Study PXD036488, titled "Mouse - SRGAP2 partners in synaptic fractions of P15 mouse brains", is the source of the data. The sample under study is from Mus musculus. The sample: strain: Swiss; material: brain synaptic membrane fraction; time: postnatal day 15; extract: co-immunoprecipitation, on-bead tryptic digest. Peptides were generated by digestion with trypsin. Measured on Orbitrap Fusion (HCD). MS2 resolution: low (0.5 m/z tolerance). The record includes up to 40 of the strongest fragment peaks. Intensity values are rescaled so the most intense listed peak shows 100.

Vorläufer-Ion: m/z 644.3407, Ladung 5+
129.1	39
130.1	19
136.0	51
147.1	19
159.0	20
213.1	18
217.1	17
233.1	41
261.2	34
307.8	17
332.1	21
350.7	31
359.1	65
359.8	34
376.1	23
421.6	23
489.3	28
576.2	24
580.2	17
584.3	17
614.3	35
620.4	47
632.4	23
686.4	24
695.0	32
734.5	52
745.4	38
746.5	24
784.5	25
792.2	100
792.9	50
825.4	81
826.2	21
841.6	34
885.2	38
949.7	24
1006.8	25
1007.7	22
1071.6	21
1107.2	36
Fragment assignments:
ion	m/z
y1	147.1
y7	784.5
y11 2+	620.4
y13 2+	734.5
y14 2+	792.2
y15 2+	841.6
y16 2+	885.2
y17 2+	949.7
y18 2+	1006.8
y19 2+	1071.6
y20 2+	1107.2
b5	632.4
b6	745.4
b7 2+	421.6
b5-H2O	614.3
y1-H2O or b2 2+	129.1
y22 3+ or b7-NH3	825.4
imm(Y)	136.0
Assignment: KKPDYLPYAEDESVDDLAQQKPRSILAK
Est. probability: 99%
Molecular formula: C143H229N37O47
Mass error: +0.1 ppm
Bond coverage: 14 of 27
From protein: U4/U6.U5 tri-snRNP-associated protein 1 (Sart1, Q9Z315)
Protein positions: 309-336
Measured neutral mass: 3216.667 Da